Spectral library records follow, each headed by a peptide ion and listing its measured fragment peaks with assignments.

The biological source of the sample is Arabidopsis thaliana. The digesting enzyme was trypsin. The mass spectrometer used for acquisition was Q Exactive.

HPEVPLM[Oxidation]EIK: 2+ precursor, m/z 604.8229
463.232|179 "b4";
504.292|295 "y9-CH4SO(2+)";
536.298|400 "y9(2+)";
536.791|111;
563.818|817;
572.826|461 "parent-CH4SO(2+)";
595.814|1000 "parent-H2O(2+)";
673.371|109 "b6";
682.422|378;
746.409|837 "y6";
781.492|118;
845.481|156 "y7";
931.430|257 "b8-H2O";
949.447|223 "b8";
974.525|255 "y8";
1007.571|425;
1071.579|581 "y9"
Conf.: very strong